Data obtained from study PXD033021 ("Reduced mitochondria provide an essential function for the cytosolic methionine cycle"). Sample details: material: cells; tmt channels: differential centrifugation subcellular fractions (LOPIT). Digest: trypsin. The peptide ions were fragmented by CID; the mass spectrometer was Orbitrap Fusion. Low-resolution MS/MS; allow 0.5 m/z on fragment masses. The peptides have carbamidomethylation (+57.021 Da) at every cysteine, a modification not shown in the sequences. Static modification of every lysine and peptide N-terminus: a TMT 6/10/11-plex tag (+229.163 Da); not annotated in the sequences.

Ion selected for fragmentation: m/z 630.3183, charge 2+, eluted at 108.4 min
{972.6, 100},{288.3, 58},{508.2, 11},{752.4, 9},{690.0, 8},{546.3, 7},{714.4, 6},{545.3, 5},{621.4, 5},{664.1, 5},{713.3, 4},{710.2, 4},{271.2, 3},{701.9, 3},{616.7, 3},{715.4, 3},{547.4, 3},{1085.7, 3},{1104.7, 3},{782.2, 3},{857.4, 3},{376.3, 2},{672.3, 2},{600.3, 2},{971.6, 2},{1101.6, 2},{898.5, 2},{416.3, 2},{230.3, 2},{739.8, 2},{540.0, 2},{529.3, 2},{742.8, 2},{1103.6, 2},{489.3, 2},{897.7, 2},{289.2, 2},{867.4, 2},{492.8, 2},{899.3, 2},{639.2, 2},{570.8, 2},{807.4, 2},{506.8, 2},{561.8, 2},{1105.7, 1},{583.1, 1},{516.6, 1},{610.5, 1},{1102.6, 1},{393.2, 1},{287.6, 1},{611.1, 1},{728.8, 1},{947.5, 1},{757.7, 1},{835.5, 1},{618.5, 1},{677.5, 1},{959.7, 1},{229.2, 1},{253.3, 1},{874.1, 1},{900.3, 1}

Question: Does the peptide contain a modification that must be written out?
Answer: The answer is no.

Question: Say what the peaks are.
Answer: 288.3 y2 +LR, 752.4 y6, 508.2 b2 +YD, 710.2 b4 +MA, 857.4 b5 +F, 972.6 b6 +D, 1085.7 b7 +L, 271.2 y2-NH3

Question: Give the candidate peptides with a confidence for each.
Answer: {"YDMAFDLR": "99%"}

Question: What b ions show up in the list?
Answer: b2, b4, b5, b6 and b7.

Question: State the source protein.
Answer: AP-3 complex subunit beta (PAPYR_3863, A0ABQ8URH9), residues 609 to 616.

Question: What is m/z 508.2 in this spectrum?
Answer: The annotation at m/z 508.2 is b2, which stands for the first 2 residues (YD), charge 1+.